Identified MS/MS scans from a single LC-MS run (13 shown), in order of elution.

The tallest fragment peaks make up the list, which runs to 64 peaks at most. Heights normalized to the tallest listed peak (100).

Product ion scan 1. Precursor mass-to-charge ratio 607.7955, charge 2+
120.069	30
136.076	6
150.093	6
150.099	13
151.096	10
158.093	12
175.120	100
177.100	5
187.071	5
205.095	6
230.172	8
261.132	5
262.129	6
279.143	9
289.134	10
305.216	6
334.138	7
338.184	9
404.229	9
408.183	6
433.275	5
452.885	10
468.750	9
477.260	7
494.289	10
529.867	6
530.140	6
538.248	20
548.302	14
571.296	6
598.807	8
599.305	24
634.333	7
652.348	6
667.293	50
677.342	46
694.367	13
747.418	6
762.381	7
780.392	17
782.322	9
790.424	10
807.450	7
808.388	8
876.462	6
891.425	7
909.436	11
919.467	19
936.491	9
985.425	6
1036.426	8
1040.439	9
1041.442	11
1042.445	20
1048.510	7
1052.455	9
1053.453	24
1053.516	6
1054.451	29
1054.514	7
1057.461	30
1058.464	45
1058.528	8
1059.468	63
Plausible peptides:
1. [TMTpro]-QDEMTMR - confident
Molecular formula: C42[13C]7H84N12[15N]2O17S2
Ion assignments:
120.069	30	?
136.076	6	?
150.093	6	?
150.099	13	?
151.096	10	?
158.093	12	y1-NH3+
175.120	100	y1+
177.100	5	?
187.071	5	?
205.095	6	?
230.172	8	?
261.132	5	?
262.129	6	?
279.143	9	?
289.134	10	y2-NH3+
305.216	6	intact tag
334.138	7	?
338.184	9	?
404.229	9	?
408.183	6	?
433.275	5	b1+
452.885	10	?
468.750	9	?
477.260	7	?
494.289	10	?
529.867	6	?
530.140	6	?
538.248	20	y4+
548.302	14	b2+
571.296	6	?
598.807	8	?
599.305	24	?
634.333	7	?
652.348	6	?
667.293	50	y5+
677.342	46	b3+
694.367	13	?
747.418	6	?
762.381	7	?
780.392	17	a4+
782.322	9	y6+
790.424	10	?
807.450	7	?
808.388	8	b4+
876.462	6	?
891.425	7	b5-H2O+
909.436	11	b5+
919.467	19	?
936.491	9	?
985.425	6	?
1036.426	8	?
1040.439	9	?
1041.442	11	?
1042.445	20	?
1048.510	7	?
1052.455	9	?
1053.453	24	?
1053.516	6	?
1054.451	29	?
1054.514	7	?
1057.461	30	?
1058.464	45	?
1058.528	8	?
1059.468	63	?

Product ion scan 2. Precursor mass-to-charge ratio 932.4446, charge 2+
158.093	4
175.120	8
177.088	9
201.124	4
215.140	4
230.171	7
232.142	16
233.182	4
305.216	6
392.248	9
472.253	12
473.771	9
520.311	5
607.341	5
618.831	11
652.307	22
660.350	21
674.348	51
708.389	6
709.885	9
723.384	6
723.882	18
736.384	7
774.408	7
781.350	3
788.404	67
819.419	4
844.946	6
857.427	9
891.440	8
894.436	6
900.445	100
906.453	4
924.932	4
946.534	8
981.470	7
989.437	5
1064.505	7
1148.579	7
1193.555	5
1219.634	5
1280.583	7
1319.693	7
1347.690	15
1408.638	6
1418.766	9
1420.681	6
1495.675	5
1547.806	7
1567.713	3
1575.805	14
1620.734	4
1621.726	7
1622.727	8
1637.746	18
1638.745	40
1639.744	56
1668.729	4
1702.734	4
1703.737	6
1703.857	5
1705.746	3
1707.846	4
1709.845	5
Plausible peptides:
1. [TMTpro]-SQSEM[Oxidation]SLEGFSEGR - fairly confident
Molecular formula: C70[13C]7H123N19[15N]2O30S | Source protein: Diacylglycerol lipase-alpha (Dagla, Q6WQJ1)
Ion assignments:
158.093	4	y1-NH3+
175.120	8	y1+
177.088	9	?
201.124	4	?
215.140	4	?
230.171	7	?
232.142	16	y2+
233.182	4	?
305.216	6	intact tag
392.248	9	b1+
472.253	12	?
473.771	9	?
520.311	5	b2+
607.341	5	b3+
618.831	11	?
652.307	22	y6+
660.350	21	?
674.348	51	?
708.389	6	a4+
709.885	9	?
723.384	6	?
723.882	18	?
736.384	7	b4+
774.408	7	?
781.350	3	y7+
788.404	67	?
819.419	4	b5-CH4SO+
844.946	6	?
857.427	9	?
891.440	8	?
894.436	6	y8+
900.445	100	precursor-CH4SO++
906.453	4	b6-CH4SO+
924.932	4	?
946.534	8	?
981.470	7	y9+
989.437	5	?
1064.505	7	y10-CH4SO+
1148.579	7	b8-CH4SO+
1193.555	5	y11-CH4SO+
1219.634	5	?
1280.583	7	y12-CH4SO+
1319.693	7	?
1347.690	15	?
1408.638	6	y13-CH4SO+
1418.766	9	?
1420.681	6	?
1495.675	5	?
1547.806	7	?
1567.713	3	?
1575.805	14	?
1620.734	4	?
1621.726	7	?
1622.727	8	?
1637.746	18	?
1638.745	40	?
1639.744	56	?
1668.729	4	?
1702.734	4	?
1703.737	6	?
1703.857	5	?
1705.746	3	?
1707.846	4	?
1709.845	5	?

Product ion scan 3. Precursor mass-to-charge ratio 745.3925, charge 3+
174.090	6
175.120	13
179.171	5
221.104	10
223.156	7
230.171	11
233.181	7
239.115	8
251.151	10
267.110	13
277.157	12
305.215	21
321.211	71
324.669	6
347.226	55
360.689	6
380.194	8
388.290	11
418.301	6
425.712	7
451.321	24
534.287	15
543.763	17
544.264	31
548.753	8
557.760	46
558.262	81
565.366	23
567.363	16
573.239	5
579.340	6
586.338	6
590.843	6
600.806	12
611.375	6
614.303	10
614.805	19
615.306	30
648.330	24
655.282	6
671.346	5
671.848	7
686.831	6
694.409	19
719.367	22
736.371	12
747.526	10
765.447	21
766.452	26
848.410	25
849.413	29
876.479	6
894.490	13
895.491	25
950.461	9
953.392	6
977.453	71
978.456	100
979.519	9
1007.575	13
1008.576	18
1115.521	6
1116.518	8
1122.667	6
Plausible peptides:
1. [TMTpro]-NDNAEEHLLEAENK[TMTpro] - confident
Molecular formula: C82[13C]14H154N22[15N]4O34 | Source protein: B-cell receptor-associated protein 29 (Bcap29, Q61334)
Ion assignments:
174.090	6	?
175.120	13	?
179.171	5	?
221.104	10	?
223.156	7	?
230.171	11	?
233.181	7	?
239.115	8	?
251.151	10	?
267.110	13	?
277.157	12	?
305.215	21	intact tag
321.211	71	?
324.669	6	?
347.226	55	?
360.689	6	?
380.194	8	internal EHL
388.290	11	?
418.301	6	?
425.712	7	?
451.321	24	y1+
534.287	15	b2+
543.763	17	?
544.264	31	?
548.753	8	b7-H2O++
557.760	46	b7++
558.262	81	?
565.366	23	y2+
567.363	16	?
573.239	5	?
579.340	6	?
586.338	6	?
590.843	6	?
600.806	12	?
611.375	6	?
614.303	10	b8++
614.805	19	?
615.306	30	?
648.330	24	b3+
655.282	6	?
671.346	5	?
671.848	7	?
686.831	6	?
694.409	19	y3+
719.367	22	b4+
736.371	12	?
747.526	10	?
765.447	21	y4+
766.452	26	?
848.410	25	b5+
849.413	29	?
876.479	6	y5-H2O+
894.490	13	y5+
895.491	25	?
950.461	9	?
953.392	6	?
977.453	71	b6+
978.456	100	?
979.519	9	?
1007.575	13	y6+
1008.576	18	?
1115.521	6	?
1116.518	8	?
1122.667	6	?

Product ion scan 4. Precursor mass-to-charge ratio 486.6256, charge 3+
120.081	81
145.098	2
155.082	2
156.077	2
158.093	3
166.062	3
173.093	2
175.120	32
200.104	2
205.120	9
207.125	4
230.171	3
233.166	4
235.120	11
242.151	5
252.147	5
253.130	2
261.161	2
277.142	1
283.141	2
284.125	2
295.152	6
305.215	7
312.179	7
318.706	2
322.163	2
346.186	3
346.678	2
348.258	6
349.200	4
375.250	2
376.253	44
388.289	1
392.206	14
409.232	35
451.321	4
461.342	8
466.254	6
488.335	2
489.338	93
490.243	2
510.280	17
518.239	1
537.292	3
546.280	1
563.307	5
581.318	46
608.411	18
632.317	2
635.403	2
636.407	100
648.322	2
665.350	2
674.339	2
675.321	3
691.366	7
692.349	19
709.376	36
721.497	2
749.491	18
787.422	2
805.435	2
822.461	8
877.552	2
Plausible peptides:
1. [TMTpro]-ALFLQATPHR - confident
Molecular formula: C61[13C]7H109N17[15N]2O16 | Source protein: Meteorin (Metrn, Q8C1Q4)
Ion assignments:
120.081	81	immonium F
145.098	2	internal AT-CO
155.082	2	internal AT-H2O
156.077	2	?
158.093	3	y1-NH3+
166.062	3	?
173.093	2	internal AT
175.120	32	y1+
200.104	2	internal QA
205.120	9	y3++
207.125	4	internal PH-CO
230.171	3	?
233.166	4	internal LF-CO
235.120	11	internal PH
242.151	5	internal LQ
252.147	5	?
253.130	2	?
261.161	2	internal LF
277.142	1	?
283.141	2	?
284.125	2	?
295.152	6	y2-NH3+
305.215	7	intact tag
312.179	7	y2+
318.706	2	?
322.163	2	?
346.186	3	y6-H2O++
346.678	2	y6-NH3++
348.258	6	a1+
349.200	4	?
375.250	2	?
376.253	44	b1+
388.289	1	?
392.206	14	y3-NH3+
409.232	35	y3+
451.321	4	?
461.342	8	a2+
466.254	6	?
488.335	2	?
489.338	93	b2+
490.243	2	?
510.280	17	y4+
518.239	1	?
537.292	3	?
546.280	1	?
563.307	5	y5-H2O+
581.318	46	y5+
608.411	18	a3+
632.317	2	?
635.403	2	?
636.407	100	b3+
648.322	2	?
665.350	2	?
674.339	2	?
675.321	3	?
691.366	7	y6-H2O+
692.349	19	y6-NH3+
709.376	36	y6+
721.497	2	a4+
749.491	18	b4+
787.422	2	?
805.435	2	y7-NH3+
822.461	8	y7+
877.552	2	b5+

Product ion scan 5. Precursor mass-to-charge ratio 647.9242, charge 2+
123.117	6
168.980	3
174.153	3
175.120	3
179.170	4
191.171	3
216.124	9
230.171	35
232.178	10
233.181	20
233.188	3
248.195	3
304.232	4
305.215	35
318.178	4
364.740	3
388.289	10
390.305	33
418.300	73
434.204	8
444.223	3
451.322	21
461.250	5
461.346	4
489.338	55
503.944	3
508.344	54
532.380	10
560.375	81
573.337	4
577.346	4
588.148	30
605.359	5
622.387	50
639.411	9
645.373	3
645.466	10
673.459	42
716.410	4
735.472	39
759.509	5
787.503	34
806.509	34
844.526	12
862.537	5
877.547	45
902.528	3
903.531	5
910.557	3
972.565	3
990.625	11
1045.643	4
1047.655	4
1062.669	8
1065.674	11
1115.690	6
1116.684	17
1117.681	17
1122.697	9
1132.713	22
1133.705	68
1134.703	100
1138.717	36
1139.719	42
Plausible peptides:
1. [TMTpro]-LAALNGK[TMTpro] - confident
Molecular formula: C46[13C]14H105N11[15N]4O15
Ion assignments:
123.117	6	?
168.980	3	?
174.153	3	?
175.120	3	?
179.170	4	?
191.171	3	?
216.124	9	?
230.171	35	?
232.178	10	?
233.181	20	?
233.188	3	?
248.195	3	?
304.232	4	?
305.215	35	intact tag
318.178	4	?
364.740	3	?
388.289	10	?
390.305	33	a1+
418.300	73	b1+
434.204	8	?
444.223	3	?
451.322	21	y1+
461.250	5	?
461.346	4	a2+
489.338	55	b2+
503.944	3	?
508.344	54	y2+
532.380	10	a3+
560.375	81	b3+
573.337	4	?
577.346	4	?
588.148	30	?
605.359	5	y3-NH3+
622.387	50	y3+
639.411	9	precursor-NH3++
645.373	3	?
645.466	10	a4+
673.459	42	b4+
716.410	4	?
735.472	39	y4+
759.509	5	a5+
787.503	34	b5+
806.509	34	y5+
844.526	12	b6+
862.537	5	?
877.547	45	y6+
902.528	3	?
903.531	5	?
910.557	3	?
972.565	3	?
990.625	11	?
1045.643	4	?
1047.655	4	?
1062.669	8	?
1065.674	11	?
1115.690	6	?
1116.684	17	?
1117.681	17	?
1122.697	9	?
1132.713	22	?
1133.705	68	?
1134.703	100	?
1138.717	36	?
1139.719	42	?

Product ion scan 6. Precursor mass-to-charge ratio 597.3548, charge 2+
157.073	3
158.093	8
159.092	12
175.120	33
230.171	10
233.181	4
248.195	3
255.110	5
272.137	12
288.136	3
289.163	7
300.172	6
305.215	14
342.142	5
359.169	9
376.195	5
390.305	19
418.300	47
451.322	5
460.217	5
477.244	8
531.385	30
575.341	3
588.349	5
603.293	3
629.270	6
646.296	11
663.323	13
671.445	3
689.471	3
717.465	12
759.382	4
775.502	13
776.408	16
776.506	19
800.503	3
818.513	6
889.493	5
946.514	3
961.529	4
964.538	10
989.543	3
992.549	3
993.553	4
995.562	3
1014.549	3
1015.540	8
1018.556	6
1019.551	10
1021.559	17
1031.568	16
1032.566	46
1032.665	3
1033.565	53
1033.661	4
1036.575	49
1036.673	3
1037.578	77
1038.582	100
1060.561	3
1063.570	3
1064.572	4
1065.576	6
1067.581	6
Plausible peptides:
1. [TMTpro]-LIWTSNR - confident
Molecular formula: C48[13C]7H89N13[15N]2O14 | Source protein: WD repeat-containing protein 7 (Wdr7, Q920I9)
Ion assignments:
157.073	3	?
158.093	8	y1-NH3+
159.092	12	immonium W
175.120	33	y1+
230.171	10	?
233.181	4	?
248.195	3	?
255.110	5	?
272.137	12	y2-NH3+
288.136	3	?
289.163	7	y2+
300.172	6	?
305.215	14	intact tag
342.142	5	?
359.169	9	y3-NH3+
376.195	5	y3+
390.305	19	a1+
418.300	47	b1+
451.322	5	?
460.217	5	y4-NH3+
477.244	8	y4+
531.385	30	b2+
575.341	3	?
588.349	5	precursor-H2O++
603.293	3	?
629.270	6	?
646.296	11	y5-NH3+
663.323	13	y5+
671.445	3	?
689.471	3	a3+
717.465	12	b3+
759.382	4	y6-NH3+
775.502	13	?
776.408	16	y6+
776.506	19	?
800.503	3	b4-H2O+
818.513	6	b4+
889.493	5	?
946.514	3	?
961.529	4	?
964.538	10	?
989.543	3	?
992.549	3	?
993.553	4	?
995.562	3	?
1014.549	3	?
1015.540	8	?
1018.556	6	?
1019.551	10	?
1021.559	17	?
1031.568	16	?
1032.566	46	?
1032.665	3	?
1033.565	53	?
1033.661	4	?
1036.575	49	?
1036.673	3	?
1037.578	77	?
1038.582	100	?
1060.561	3	?
1063.570	3	?
1064.572	4	?
1065.576	6	?
1067.581	6	?

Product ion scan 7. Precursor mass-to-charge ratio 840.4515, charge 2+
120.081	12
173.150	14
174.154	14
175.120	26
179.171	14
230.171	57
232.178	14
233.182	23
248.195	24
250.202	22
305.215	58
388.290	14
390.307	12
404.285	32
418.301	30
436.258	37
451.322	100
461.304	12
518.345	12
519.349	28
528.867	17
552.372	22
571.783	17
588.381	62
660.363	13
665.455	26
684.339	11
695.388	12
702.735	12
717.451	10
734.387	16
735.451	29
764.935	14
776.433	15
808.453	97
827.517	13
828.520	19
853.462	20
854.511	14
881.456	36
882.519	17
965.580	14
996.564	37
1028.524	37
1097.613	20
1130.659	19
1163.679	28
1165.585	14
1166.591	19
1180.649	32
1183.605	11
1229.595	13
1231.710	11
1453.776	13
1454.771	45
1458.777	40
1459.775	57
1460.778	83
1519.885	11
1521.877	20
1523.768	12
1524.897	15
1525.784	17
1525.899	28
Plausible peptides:
1. [TMTpro]-MM[Oxidation]TGGFFHK[TMTpro] - fairly confident
Molecular formula: C64[13C]14H120N14[15N]4O18S2 | Source protein: 4-aminobutyrate aminotransferase, mitochondrial (Abat, P61922)
Ion assignments:
120.081	12	immonium F
173.150	14	?
174.154	14	?
175.120	26	?
179.171	14	?
230.171	57	?
232.178	14	?
233.182	23	?
248.195	24	?
250.202	22	?
305.215	58	intact tag
388.290	14	?
390.307	12	?
404.285	32	?
418.301	30	?
436.258	37	b1+
451.322	100	y1+
461.304	12	?
518.345	12	?
519.349	28	?
528.867	17	?
552.372	22	?
571.783	17	?
588.381	62	y2+
660.363	13	?
665.455	26	?
684.339	11	b3+
695.388	12	?
702.735	12	?
717.451	10	?
734.387	16	b5-CH4SO+
735.451	29	y3+
764.935	14	?
776.433	15	?
808.453	97	precursor-CH4SO++
827.517	13	?
828.520	19	?
853.462	20	?
854.511	14	?
881.456	36	b6-CH4SO+
882.519	17	y4+
965.580	14	?
996.564	37	y6+
1028.524	37	b7-CH4SO+
1097.613	20	y7+
1130.659	19	?
1163.679	28	?
1165.585	14	b8-CH4SO+
1166.591	19	b8-CH4SO+ isotope
1180.649	32	y8-CH4SO+
1183.605	11	?
1229.595	13	?
1231.710	11	?
1453.776	13	?
1454.771	45	?
1458.777	40	?
1459.775	57	?
1460.778	83	?
1519.885	11	?
1521.877	20	?
1523.768	12	?
1524.897	15	?
1525.784	17	?
1525.899	28	?

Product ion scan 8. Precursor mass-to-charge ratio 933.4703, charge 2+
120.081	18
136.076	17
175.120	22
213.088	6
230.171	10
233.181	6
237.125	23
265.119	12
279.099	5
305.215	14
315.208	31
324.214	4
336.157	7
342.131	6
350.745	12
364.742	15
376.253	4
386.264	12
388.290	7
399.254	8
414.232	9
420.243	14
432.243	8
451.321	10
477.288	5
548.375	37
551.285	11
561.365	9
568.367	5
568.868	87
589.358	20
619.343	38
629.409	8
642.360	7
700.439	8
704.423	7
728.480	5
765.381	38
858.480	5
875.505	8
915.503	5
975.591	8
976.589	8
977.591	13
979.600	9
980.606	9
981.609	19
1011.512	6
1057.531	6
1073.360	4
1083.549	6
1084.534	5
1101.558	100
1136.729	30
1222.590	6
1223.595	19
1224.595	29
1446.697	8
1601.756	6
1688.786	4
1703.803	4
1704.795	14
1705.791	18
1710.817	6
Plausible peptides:
1. [TMTpro]-DMVDPVNGDTLTER - fairly confident
Molecular formula: C71[13C]7H129N19[15N]2O29S | Source protein: Nitric oxide synthase-interacting protein (Nosip, Q9D6T0)
Ion assignments:
120.081	18	?
136.076	17	?
175.120	22	y1+
213.088	6	?
230.171	10	?
233.181	6	?
237.125	23	?
265.119	12	?
279.099	5	?
305.215	14	intact tag
315.208	31	?
324.214	4	?
336.157	7	?
342.131	6	?
350.745	12	?
364.742	15	?
376.253	4	?
386.264	12	?
388.290	7	?
399.254	8	?
414.232	9	?
420.243	14	b1+
432.243	8	?
451.321	10	?
477.288	5	?
548.375	37	?
551.285	11	b2+
561.365	9	?
568.367	5	?
568.868	87	?
589.358	20	?
619.343	38	y5+
629.409	8	?
642.360	7	?
700.439	8	?
704.423	7	?
728.480	5	?
765.381	38	b4+
858.480	5	?
875.505	8	?
915.503	5	?
975.591	8	?
976.589	8	?
977.591	13	?
979.600	9	?
980.606	9	?
981.609	19	?
1011.512	6	?
1057.531	6	b7-H2O+
1073.360	4	?
1083.549	6	y10-H2O+
1084.534	5	y10-NH3+
1101.558	100	y10+
1136.729	30	?
1222.590	6	?
1223.595	19	?
1224.595	29	?
1446.697	8	y13+
1601.756	6	?
1688.786	4	?
1703.803	4	?
1704.795	14	?
1705.791	18	?
1710.817	6	?

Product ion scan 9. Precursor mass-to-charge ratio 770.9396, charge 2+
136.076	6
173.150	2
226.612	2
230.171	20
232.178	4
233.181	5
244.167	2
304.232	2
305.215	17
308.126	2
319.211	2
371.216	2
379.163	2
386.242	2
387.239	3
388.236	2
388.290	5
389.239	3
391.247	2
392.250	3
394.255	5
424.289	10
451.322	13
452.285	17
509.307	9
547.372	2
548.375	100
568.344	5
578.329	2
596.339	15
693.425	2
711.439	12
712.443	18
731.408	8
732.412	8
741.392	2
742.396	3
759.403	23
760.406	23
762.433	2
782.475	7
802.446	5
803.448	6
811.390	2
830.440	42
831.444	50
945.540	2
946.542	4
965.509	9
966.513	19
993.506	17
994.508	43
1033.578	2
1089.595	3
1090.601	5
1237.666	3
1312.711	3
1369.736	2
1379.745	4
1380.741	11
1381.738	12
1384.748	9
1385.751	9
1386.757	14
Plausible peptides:
1. [TMTpro]-FGSYAYPK[TMTpro] - confident
Molecular formula: C62[13C]14H111N11[15N]4O18
Ion assignments:
136.076	6	immonium Y
173.150	2	?
226.612	2	?
230.171	20	?
232.178	4	?
233.181	5	?
244.167	2	?
304.232	2	?
305.215	17	intact tag
308.126	2	internal GSY
319.211	2	?
371.216	2	?
379.163	2	internal GSYA
386.242	2	?
387.239	3	?
388.236	2	?
388.290	5	?
389.239	3	?
391.247	2	?
392.250	3	?
394.255	5	?
424.289	10	a1+
451.322	13	y1+
452.285	17	b1+
509.307	9	b2+
547.372	2	?
548.375	100	y2+
568.344	5	a3+
578.329	2	b3-H2O+
596.339	15	b3+
693.425	2	y3-H2O+
711.439	12	y3+
712.443	18	?
731.408	8	a4+
732.412	8	?
741.392	2	b4-H2O+
742.396	3	?
759.403	23	b4+
760.406	23	?
762.433	2	precursor-NH3++
782.475	7	y4+
802.446	5	a5+
803.448	6	?
811.390	2	?
830.440	42	b5+
831.444	50	?
945.540	2	y5+
946.542	4	?
965.509	9	a6+
966.513	19	?
993.506	17	b6+
994.508	43	?
1033.578	2	?
1089.595	3	y7+
1090.601	5	?
1237.666	3	?
1312.711	3	?
1369.736	2	?
1379.745	4	?
1380.741	11	?
1381.738	12	?
1384.748	9	?
1385.751	9	?
1386.757	14	?

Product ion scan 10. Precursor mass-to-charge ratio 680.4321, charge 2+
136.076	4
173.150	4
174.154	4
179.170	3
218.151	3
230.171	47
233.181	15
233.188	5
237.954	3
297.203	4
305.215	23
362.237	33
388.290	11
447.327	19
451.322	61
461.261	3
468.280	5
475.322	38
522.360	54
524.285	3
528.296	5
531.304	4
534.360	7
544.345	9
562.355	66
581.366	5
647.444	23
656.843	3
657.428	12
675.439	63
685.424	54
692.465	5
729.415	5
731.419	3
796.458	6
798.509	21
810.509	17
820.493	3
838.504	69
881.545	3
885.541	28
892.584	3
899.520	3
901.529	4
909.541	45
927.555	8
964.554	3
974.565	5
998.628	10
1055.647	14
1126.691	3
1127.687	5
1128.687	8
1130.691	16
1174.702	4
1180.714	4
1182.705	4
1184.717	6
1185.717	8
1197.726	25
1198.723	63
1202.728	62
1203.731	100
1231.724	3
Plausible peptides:
1. [TMTpro]-GLSLYAK[TMTpro] - confident
Molecular formula: C51[13C]14H108N10[15N]4O16 | Source protein: Alpha-1-acid glycoprotein 1 (Orm1, Q60590)
Ion assignments:
136.076	4	immonium Y
173.150	4	?
174.154	4	?
179.170	3	?
218.151	3	?
230.171	47	?
233.181	15	?
233.188	5	?
237.954	3	?
297.203	4	?
305.215	23	intact tag
362.237	33	b1+
388.290	11	?
447.327	19	a2+
451.322	61	y1+
461.261	3	?
468.280	5	?
475.322	38	b2+
522.360	54	y2+
524.285	3	?
528.296	5	?
531.304	4	?
534.360	7	a3+
544.345	9	b3-H2O+
562.355	66	b3+
581.366	5	?
647.444	23	a4+
656.843	3	?
657.428	12	b4-H2O+
675.439	63	b4+
685.424	54	y3+
692.465	5	?
729.415	5	?
731.419	3	?
796.458	6	?
798.509	21	y4+
810.509	17	a5+
820.493	3	b5-H2O+
838.504	69	b5+
881.545	3	a6+
885.541	28	y5+
892.584	3	?
899.520	3	?
901.529	4	?
909.541	45	b6+
927.555	8	?
964.554	3	?
974.565	5	?
998.628	10	y6+
1055.647	14	?
1126.691	3	?
1127.687	5	?
1128.687	8	?
1130.691	16	?
1174.702	4	?
1180.714	4	?
1182.705	4	?
1184.717	6	?
1185.717	8	?
1197.726	25	?
1198.723	63	?
1202.728	62	?
1203.731	100	?
1231.724	3	?

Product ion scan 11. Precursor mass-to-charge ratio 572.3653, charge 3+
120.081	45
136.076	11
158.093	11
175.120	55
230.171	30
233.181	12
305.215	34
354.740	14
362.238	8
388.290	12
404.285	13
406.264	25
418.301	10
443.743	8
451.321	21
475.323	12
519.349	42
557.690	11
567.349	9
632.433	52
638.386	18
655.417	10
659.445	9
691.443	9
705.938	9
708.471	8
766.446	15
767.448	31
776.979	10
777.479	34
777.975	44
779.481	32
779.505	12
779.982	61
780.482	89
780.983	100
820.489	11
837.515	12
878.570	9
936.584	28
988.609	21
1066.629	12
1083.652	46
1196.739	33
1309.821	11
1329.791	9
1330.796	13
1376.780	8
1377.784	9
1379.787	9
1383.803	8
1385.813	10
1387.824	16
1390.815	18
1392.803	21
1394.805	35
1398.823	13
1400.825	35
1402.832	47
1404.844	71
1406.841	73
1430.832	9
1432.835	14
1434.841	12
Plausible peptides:
1. [TMTpro]-TIIFVETK[TMTpro]R - confident
Molecular formula: C67[13C]14H137N15[15N]4O20 | Source protein: Probable ATP-dependent RNA helicase DDX17 (Ddx17, Q501J6)
Ion assignments:
120.081	45	immonium F
136.076	11	?
158.093	11	y1-NH3+
175.120	55	y1+
230.171	30	?
233.181	12	?
305.215	34	intact tag
354.740	14	y3++
362.238	8	?
388.290	12	?
404.285	13	?
406.264	25	b1+
418.301	10	?
443.743	8	?
451.321	21	?
475.323	12	?
519.349	42	b2+
557.690	11	?
567.349	9	?
632.433	52	b3+
638.386	18	?
655.417	10	y8++
659.445	9	?
691.443	9	y3-NH3+
705.938	9	?
708.471	8	y3+
766.446	15	?
767.448	31	?
776.979	10	?
777.479	34	?
777.975	44	?
779.481	32	?
779.505	12	b4+
779.982	61	?
780.482	89	?
780.983	100	?
820.489	11	y4-NH3+
837.515	12	y4+
878.570	9	b5+
936.584	28	y5+
988.609	21	?
1066.629	12	y6-NH3+
1083.652	46	y6+
1196.739	33	y7+
1309.821	11	y8+
1329.791	9	?
1330.796	13	?
1376.780	8	?
1377.784	9	?
1379.787	9	?
1383.803	8	?
1385.813	10	?
1387.824	16	?
1390.815	18	?
1392.803	21	?
1394.805	35	?
1398.823	13	?
1400.825	35	?
1402.832	47	?
1404.844	71	?
1406.841	73	?
1430.832	9	?
1432.835	14	?
1434.841	12	?

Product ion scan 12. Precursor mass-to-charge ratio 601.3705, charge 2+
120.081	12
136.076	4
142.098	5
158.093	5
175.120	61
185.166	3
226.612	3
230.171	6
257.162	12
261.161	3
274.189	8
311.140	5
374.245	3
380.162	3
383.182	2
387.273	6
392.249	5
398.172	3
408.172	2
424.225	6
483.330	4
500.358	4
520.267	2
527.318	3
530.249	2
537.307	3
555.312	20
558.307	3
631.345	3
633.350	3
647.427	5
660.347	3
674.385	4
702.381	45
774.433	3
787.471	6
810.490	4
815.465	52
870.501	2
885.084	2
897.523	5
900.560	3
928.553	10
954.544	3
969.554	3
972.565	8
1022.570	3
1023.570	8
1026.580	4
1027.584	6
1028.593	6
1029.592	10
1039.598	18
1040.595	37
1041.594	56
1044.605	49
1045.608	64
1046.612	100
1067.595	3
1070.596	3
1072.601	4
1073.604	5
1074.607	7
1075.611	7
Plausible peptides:
1. [TMTpro]-SYFLIVR - confident
Molecular formula: C52[13C]7H93N11[15N]2O13 | Source protein: Dynamin-1-like protein (Dnm1l, Q8K1M6)
Ion assignments:
120.081	12	immonium F
136.076	4	immonium Y
142.098	5	?
158.093	5	y1-NH3+
175.120	61	y1+
185.166	3	?
226.612	3	?
230.171	6	?
257.162	12	y2-NH3+
261.161	3	?
274.189	8	y2+
311.140	5	?
374.245	3	internal FLI
380.162	3	?
383.182	2	?
387.273	6	y3+
392.249	5	b1+
398.172	3	?
408.172	2	?
424.225	6	internal YFL
483.330	4	y4-NH3+
500.358	4	y4+
520.267	2	?
527.318	3	a2+
530.249	2	?
537.307	3	internal YFLI
555.312	20	b2+
558.307	3	?
631.345	3	?
633.350	3	?
647.427	5	y5+
660.347	3	?
674.385	4	a3+
702.381	45	b3+
774.433	3	?
787.471	6	a4+
810.490	4	y6+
815.465	52	b4+
870.501	2	?
885.084	2	?
897.523	5	?
900.560	3	a5+
928.553	10	b5+
954.544	3	?
969.554	3	?
972.565	8	?
1022.570	3	?
1023.570	8	?
1026.580	4	?
1027.584	6	?
1028.593	6	?
1029.592	10	?
1039.598	18	?
1040.595	37	?
1041.594	56	?
1044.605	49	?
1045.608	64	?
1046.612	100	?
1067.595	3	?
1070.596	3	?
1072.601	4	?
1073.604	5	?
1074.607	7	?
1075.611	7	?

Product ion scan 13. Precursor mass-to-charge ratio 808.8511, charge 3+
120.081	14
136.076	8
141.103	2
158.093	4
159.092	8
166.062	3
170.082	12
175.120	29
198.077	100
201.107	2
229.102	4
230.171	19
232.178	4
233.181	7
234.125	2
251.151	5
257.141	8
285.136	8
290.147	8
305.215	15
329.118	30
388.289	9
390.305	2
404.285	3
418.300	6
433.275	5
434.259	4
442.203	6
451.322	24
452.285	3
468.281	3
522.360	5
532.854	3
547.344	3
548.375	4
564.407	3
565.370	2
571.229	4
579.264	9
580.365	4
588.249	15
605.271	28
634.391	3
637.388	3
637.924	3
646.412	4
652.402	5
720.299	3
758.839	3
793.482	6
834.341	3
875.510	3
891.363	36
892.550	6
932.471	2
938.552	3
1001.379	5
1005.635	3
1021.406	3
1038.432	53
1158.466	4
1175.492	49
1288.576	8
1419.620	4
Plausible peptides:
1. [TMTpro]-EVVK[TMTpro]PLLVSTLGEK[TMTpro] - fairly confident
Molecular formula: C93[13C]21H197N19[15N]6O30 | Source protein: Methyl-CpG-binding protein 2 (Mecp2, Q9Z2D6)
Ion assignments:
120.081	14	?
136.076	8	?
141.103	2	?
158.093	4	?
159.092	8	?
166.062	3	?
170.082	12	?
175.120	29	?
198.077	100	?
201.107	2	?
229.102	4	?
230.171	19	?
232.178	4	?
233.181	7	?
234.125	2	?
251.151	5	?
257.141	8	?
285.136	8	?
290.147	8	?
305.215	15	intact tag
329.118	30	?
388.289	9	?
390.305	2	?
404.285	3	?
418.300	6	?
433.275	5	?
434.259	4	b1+
442.203	6	?
451.322	24	y1+
452.285	3	?
468.281	3	?
522.360	5	?
532.854	3	b4++
547.344	3	?
548.375	4	?
564.407	3	?
565.370	2	?
571.229	4	?
579.264	9	?
580.365	4	y2+
588.249	15	?
605.271	28	?
634.391	3	?
637.388	3	y3+
637.924	3	b6++
646.412	4	?
652.402	5	?
720.299	3	?
758.839	3	?
793.482	6	?
834.341	3	?
875.510	3	?
891.363	36	?
892.550	6	?
932.471	2	?
938.552	3	y6+
1001.379	5	?
1005.635	3	?
1021.406	3	?
1038.432	53	?
1158.466	4	?
1175.492	49	?
1288.576	8	?
1419.620	4	?

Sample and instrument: The material is from Mus musculus. Sample details: run type: fraction series; material: cerebellum; fraction: 30. Protease used: trypsin. Setup: Orbitrap Exploris 480, HCD.